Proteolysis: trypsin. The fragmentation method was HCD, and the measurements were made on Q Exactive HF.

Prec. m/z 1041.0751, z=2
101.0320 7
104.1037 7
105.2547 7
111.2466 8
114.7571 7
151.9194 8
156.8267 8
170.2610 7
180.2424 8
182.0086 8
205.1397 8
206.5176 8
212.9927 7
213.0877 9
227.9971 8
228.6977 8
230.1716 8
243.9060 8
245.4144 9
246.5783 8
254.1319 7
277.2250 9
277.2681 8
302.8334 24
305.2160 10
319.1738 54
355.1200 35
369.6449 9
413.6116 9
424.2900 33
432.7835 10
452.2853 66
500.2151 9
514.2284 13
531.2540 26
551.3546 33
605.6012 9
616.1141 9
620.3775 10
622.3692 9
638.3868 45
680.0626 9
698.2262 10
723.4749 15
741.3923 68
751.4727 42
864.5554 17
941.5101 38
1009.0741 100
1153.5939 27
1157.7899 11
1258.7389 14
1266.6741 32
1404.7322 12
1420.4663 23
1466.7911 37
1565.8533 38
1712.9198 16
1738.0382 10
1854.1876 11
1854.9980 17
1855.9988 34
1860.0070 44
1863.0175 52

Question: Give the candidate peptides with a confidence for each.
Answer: [+304.2071]-FVSILM[+15.9949]ESIPLPDRGS, 99%

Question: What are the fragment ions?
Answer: 305.2160: whole tag, 319.1738: y3, 424.2900: a1, 452.2853: b1, 514.2284: y5-17, 531.2540: y5, 551.3546: b2, 620.3775: b3-18, 638.3868: b3, 723.4749: a4, 741.3923: y7, 751.4727: b4, 864.5554: b5, 941.5101: y9, 1009.0741: p-64^2, 1153.5939: y11-64, 1266.6741: y12-64, 1466.7911: y14-64, 1565.8533: y15-64

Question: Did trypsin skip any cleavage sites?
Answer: It contains 1, located after R14.

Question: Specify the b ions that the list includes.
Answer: b1, b2, b3, b4 and b5.

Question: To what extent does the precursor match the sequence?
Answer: We calculate m/z 1041.0672, so the error is +7.6 ppm.